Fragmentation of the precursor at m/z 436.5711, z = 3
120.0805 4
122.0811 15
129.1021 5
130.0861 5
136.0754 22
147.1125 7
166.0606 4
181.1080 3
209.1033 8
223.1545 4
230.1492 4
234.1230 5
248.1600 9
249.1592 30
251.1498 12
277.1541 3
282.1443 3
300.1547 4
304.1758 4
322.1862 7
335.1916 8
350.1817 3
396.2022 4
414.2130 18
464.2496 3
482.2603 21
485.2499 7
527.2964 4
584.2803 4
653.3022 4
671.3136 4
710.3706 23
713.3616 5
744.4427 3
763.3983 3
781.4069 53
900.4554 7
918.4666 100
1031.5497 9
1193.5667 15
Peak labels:
147.1125  y1
248.1600  y2
335.1916  y3
482.2603  y4
710.3706  y6
781.4069  y7
918.4666  y8
1031.5497  y9
277.1541  b2
527.2964  b4
129.1021  y1-H2O
130.0861  y1-NH3
230.1492  y2-H2O
464.2496  y4-H2O
763.3983  y7-H2O
900.4554  y8-H2O
249.1592  a2
181.1080  int(HA-CO)
209.1033  int(HA)
223.1545  int(IH-CO)
251.1498  int(IH)
300.1547  int(AID)
322.1862  int(IHA)
414.2130  int(YIH)
485.2499  int(YIHA)
120.0805  imm F
136.0754  imm Y
Peptide matches: {"IYIHAIDFSTK": "98%"}
Elemental formula: C62H94N14O17 | Error: -0.5 ppm | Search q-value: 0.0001 | Stretches of unproven order: I1-Y2, I6-D7

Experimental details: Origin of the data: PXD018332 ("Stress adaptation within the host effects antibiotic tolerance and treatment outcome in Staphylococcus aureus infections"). The sample was prepared from Staphylococcus aureus. Protein digestion was performed with trypsin. Spectra were acquired on Q Exactive.